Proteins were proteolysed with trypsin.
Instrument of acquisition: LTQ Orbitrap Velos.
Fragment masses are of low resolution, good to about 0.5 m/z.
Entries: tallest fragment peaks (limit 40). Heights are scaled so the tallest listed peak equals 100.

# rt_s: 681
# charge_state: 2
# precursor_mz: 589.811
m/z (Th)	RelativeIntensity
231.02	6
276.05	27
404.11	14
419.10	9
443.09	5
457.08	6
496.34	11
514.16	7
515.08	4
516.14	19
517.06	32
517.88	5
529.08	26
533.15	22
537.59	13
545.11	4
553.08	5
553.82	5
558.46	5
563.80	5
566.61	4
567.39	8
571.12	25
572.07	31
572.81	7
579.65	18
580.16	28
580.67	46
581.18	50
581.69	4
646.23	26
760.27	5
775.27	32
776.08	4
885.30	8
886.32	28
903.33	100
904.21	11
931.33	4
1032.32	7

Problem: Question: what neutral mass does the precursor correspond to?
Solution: 1177.607 Da; that is (m/z − 1.00728) times 2.

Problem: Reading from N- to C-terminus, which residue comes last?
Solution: Lysine (K)

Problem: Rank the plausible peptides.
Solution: FKQELNGNTK
Probability correct: 99%
Alternatives: none

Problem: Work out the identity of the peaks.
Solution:
  231.02 y2-NH3
  276.05 b2
  404.11 b3
  419.10 y4
  443.09 y8-H2O^2+
  516.14 b4-NH3 or y5-NH3
  517.06 b9^2+
  533.15 b4 or y5
  581.18 p-H2O^2+
  646.23 y6 or b5
  760.27 b6
  775.27 y7
  776.08 y7 isotope
  885.30 y8-H2O
  886.32 y8-NH3
  903.33 y8
  904.21 y8 isotope
  931.33 b8
  1032.32 b9

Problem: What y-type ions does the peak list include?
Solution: y4, y7 and y8.

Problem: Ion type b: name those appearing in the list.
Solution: b2, b3, b6, b8 and b9.

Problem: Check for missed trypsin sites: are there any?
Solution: Yes; the enzyme missed 1, after K2.